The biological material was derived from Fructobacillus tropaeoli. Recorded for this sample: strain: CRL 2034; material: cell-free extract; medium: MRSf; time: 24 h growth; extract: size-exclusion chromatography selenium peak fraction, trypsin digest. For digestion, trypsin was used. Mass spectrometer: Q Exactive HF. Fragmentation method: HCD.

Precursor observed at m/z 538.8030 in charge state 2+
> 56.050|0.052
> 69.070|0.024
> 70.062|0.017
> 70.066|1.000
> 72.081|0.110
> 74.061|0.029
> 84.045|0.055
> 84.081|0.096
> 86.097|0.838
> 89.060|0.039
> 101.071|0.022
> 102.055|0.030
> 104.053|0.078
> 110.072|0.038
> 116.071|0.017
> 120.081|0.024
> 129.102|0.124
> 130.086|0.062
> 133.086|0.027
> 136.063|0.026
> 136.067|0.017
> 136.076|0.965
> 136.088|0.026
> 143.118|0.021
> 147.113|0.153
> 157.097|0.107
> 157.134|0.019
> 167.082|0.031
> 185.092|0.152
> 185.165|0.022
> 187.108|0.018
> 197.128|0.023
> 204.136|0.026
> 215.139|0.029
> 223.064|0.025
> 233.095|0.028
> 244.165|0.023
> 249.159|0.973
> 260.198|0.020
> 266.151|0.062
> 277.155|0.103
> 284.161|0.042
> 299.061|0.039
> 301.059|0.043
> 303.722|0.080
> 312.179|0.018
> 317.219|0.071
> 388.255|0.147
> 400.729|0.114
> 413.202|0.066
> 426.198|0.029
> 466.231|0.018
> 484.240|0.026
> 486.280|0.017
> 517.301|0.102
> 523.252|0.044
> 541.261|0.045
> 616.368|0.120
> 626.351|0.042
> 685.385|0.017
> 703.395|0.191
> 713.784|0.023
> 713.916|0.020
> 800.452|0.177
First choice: YIPSVEAGLK [99%]
Molecular formula: C50H81N11O15
Error: +0.1 ppm
Bonds covered: 8 of 9
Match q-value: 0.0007
Source protein: Elongation factor G (fusA, A0A3F3HA15)
Residues: 546-555
Measured neutral mass: 1075.591 Da
Cleavage: one end was not made by the enzyme
What each peak is: 147.113 (y1), 260.198 (y2), 317.219 (y3), 388.255 (y4), 517.301 (y5), 616.368 (y6), 703.395 (y7), 800.452 (y8), 400.729 (y8++), 277.155 (b2), 129.102 (y1-H2O), 130.086 (y1-NH3), 685.385 (y7-H2O), 249.159 (a2), 157.097 (internal PS-CO), 167.082 (internal PS-H2O), 185.092 (internal PS), 187.108 (internal SV), 266.151 (internal PSV-H2O), 284.161 (internal PSV), 413.202 (internal PSVE), 484.240 (internal PSVEA), 541.261 (internal PSVEAG), 70.066 (immonium P), 72.081 (immonium V), 84.045 (immonium E-H2O), 84.081 (immonium K-NH3), 86.097 (immonium L/I), 102.055 (immonium E), 136.076 (immonium Y)